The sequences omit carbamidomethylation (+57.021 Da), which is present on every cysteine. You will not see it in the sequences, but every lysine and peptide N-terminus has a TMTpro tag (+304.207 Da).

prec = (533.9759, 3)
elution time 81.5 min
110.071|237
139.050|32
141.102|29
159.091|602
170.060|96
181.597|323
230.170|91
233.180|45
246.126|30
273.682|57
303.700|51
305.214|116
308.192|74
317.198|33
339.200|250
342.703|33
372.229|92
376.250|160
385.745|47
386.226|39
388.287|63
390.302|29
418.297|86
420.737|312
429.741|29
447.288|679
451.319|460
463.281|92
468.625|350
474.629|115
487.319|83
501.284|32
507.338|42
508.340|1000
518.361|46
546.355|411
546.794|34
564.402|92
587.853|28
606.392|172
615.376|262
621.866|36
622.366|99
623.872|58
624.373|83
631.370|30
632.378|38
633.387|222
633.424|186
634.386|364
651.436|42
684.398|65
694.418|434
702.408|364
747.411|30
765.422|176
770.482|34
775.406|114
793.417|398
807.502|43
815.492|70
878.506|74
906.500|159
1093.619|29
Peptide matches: {"AAVSCLWGK": "firm"}
Matched intensity: 56%
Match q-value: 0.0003
Observed mass: 1598.906 Da
Order taken from the database: none
Peak annotations: y2 (508.340); b2 (447.288); imm(W) (159.091); y1 (451.319); y3 (694.418); b3 (546.355); b5 (793.417); b4-H2O (615.376); y3-NH3^2 (339.200); b4 (633.387); a5 (765.422); b1 (376.250); b6 (906.500); intact tag (305.214); b5-H2O (775.406); a6 (878.506); a3 (518.361); y4 (807.502)

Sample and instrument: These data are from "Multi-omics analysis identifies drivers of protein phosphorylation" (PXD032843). This one is from Mus musculus. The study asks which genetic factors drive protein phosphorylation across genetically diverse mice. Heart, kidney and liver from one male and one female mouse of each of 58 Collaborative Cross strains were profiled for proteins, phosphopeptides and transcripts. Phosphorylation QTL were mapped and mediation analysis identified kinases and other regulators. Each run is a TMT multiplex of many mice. The sample: strain: Collaborative Cross strains (mixed in multiplex); material: heart; treatment: fasted 6 hours; extract: Fe-NTA phosphopeptide enrichment; multiplexed samples: male and female mice of 58 Collaborative Cross strains plus pooled reference. The protease here was trypsin. Ion dissociation was performed by HCD.